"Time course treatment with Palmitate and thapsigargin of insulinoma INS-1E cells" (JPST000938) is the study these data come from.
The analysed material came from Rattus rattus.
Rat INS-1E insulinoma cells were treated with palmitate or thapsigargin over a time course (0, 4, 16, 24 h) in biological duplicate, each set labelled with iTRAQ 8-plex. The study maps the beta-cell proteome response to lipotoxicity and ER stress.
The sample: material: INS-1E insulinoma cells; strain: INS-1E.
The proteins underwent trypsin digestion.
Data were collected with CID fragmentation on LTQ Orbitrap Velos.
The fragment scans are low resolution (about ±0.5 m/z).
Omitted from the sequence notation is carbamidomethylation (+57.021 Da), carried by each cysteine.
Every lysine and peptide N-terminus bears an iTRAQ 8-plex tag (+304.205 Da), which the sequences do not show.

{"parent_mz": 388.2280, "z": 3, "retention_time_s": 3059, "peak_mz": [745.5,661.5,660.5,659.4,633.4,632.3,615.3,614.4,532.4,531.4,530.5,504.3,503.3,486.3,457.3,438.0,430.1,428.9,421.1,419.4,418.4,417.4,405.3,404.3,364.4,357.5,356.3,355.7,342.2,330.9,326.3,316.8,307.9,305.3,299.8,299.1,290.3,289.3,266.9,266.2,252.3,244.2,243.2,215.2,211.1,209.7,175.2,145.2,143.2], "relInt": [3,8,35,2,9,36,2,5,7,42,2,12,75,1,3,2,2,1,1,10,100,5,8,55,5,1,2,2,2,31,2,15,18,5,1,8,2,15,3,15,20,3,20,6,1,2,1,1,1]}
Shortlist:
1. LLEVDNR [0.99]
PTMs: only the fixed ones
Chemical formula: C43[13C]7H87N14[15N]O16
Explained intensity: 89%
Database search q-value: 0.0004
Measured neutral mass: 1161.662 Da
Residues whose order the peaks leave open: N6-R7
Ion assignments: 418.4 = b1; 503.3 = y4; 404.3 = y3; 531.4 = b2; 632.3 = y5; 660.5 = b3; 330.9 = b3 2+; 243.2 = y4-H2O 2+; 252.3 = y4 2+; 307.9 = y5-H2O 2+; 316.8 = y5 2+; 289.3 = y2; 266.2 = b2 2+; 504.3 = y4 isotope; 419.4 = b1 isotope; 633.4 = y5 isotope; 661.5 = b3 isotope; 405.3 = y3 isotope; 532.4 = b2 isotope; 614.4 = y5-H2O; 745.5 = y6; 438.0 = b5 2+